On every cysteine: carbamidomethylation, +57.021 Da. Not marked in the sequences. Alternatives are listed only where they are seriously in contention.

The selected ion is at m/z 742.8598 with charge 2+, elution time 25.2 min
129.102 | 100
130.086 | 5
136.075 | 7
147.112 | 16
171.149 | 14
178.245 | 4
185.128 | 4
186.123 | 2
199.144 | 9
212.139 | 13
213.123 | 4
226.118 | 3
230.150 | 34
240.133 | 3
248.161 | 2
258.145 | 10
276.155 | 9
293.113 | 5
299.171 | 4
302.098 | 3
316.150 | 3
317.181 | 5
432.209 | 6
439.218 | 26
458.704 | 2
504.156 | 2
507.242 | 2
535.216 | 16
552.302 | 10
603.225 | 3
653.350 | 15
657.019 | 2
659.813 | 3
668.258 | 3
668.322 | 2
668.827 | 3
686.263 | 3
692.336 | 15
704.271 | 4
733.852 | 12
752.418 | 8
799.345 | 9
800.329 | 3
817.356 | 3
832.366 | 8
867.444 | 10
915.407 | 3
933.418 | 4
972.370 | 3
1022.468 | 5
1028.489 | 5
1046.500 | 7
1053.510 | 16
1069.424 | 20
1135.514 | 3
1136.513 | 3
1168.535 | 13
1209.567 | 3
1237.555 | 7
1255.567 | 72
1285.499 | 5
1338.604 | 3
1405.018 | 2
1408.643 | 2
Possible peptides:
#1 TKSN[Deamidated]GEDVTIYEK	confident, 99%
Mods: deamidation on N4
Mass error: +0.6 ppm
Share of listed intensity explained: 76%
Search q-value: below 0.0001
Neutral mass: 1483.705 Da
Peak identities:
- y1-H2O+, 129.102
- y1-NH3+, 130.086
- immonium Y, 136.075
- y1+, 147.112
- b2-H2O+, 212.139
- b2-NH3+, 213.123
- b2+, 230.150
- y2-H2O+, 258.145
- y2+, 276.155
- int. YE, 293.113
- b3-H2O+, 299.171
- int. N[Deamidated]GE, 302.098
- int. DVT, 316.150
- b3+, 317.181
- b4+, 432.209
- y3+, 439.218
- int. TIYE, 507.242
- y4+, 552.302
- y5+, 653.350
- y12++, 692.336
- precursor-H2O++, 733.852
- y6+, 752.418
- b8+, 832.366
- y7+, 867.444
- b9-H2O+, 915.407
- b9+, 933.418
- b10-H2O+, 1028.489
- b10+, 1046.500
- y9+, 1053.510
- y10+, 1168.535
- b11+, 1209.567
- y11-H2O+, 1237.555
- y11+, 1255.567
- b12+, 1338.604

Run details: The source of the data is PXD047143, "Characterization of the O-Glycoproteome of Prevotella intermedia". The sample was prepared from Prevotella intermedia ATCC 25611 = DSM 20706. Recorded for this sample: strain: ATCC 25611. Protein cleavage by trypsin. Spectra were acquired on Orbitrap Fusion Lumos.